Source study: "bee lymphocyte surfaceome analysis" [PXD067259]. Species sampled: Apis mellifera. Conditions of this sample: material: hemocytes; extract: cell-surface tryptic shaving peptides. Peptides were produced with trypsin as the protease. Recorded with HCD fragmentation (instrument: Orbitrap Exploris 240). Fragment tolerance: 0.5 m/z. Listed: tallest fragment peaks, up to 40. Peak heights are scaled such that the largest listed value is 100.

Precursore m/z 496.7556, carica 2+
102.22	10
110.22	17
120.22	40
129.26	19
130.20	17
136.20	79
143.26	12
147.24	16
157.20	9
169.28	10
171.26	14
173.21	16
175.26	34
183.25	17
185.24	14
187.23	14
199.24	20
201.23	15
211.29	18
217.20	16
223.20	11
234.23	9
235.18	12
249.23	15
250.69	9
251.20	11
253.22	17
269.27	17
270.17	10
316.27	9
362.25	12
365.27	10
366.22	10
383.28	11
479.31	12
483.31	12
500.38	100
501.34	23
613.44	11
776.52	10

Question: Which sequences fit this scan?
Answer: ESYIPLDR (99%)

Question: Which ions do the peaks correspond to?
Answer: 102.22 = a1; 136.20 = Imm-Y; 157.20 = y1-H2O; 175.26 = y1; 199.24 = b2-H2O; 217.20 = b2; 250.69 = y4++; 362.25 = b3-H2O; 483.31 = y4-NH3; 500.38 = y4; 501.34 = y4 M+1; 613.44 = y5; 776.52 = y6

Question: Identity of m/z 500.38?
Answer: The peak at m/z 500.38 is y4: the last 4 residues (PLDR), charge 1+.

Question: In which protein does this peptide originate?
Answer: Acyl-CoA:lysophosphatidylglycerol acyltransferase 1 isoform X1 (552688, A0A7M7SQN0), residues 174 to 181.

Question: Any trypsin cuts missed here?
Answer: There are none.

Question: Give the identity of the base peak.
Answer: Assignment for m/z 500.38: y4, i.e. the last 4 residues (PLDR), charge 1+.